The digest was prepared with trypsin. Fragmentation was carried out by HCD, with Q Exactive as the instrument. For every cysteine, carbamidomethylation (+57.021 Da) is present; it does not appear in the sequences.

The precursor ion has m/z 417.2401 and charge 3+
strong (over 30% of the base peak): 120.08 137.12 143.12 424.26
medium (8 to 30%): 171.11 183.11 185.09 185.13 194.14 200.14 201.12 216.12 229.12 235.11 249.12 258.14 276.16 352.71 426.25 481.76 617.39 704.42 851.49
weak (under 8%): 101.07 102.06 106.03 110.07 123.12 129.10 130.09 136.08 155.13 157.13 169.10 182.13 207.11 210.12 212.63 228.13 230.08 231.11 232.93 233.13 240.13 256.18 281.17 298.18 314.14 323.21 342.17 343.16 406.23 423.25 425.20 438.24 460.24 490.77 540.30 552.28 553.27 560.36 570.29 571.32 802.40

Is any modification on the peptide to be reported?
Yes - a heavy SILAC label on K8 and a heavy SILAC label on R12.

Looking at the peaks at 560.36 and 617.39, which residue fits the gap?
Difference 57.03, in line with glycine (G) (residue mass 57.02).

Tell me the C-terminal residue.
Arginine, i.e. R.

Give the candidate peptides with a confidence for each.
GIVEFSGK[+8.0142]PAAR[+10.0083]
Estimated confidence: 99%

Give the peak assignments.
143.12 [a2+] | 424.26 [y4+] | 120.08 [Imm-F] | 201.12 [VE-CO internal] | 229.12 [VE internal] | 704.42 [y7+] | 851.49 [y8+] | 426.25 [y8++] | 171.11 [b2+] | 617.39 [y6+] | 235.11 [FS internal] | 185.13 [y1+] | 194.14 [GK[+8.0142] internal] | 352.71 [y7++] | 481.76 [y9-H2O++] | 102.06 [Imm-E] | 540.30 [y10++] | 490.77 [y9++] | 240.13 [PAA internal] | 207.11 [FS-CO internal] | 281.17 [SGK[+8.0142] internal] | 169.10 [PA internal] | 560.36 [y5+] | 212.63 [y4++]

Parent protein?
Non-POU domain-containing octamer-binding protein (NONO, Q15233, Homo sapiens), residues 191 to 202.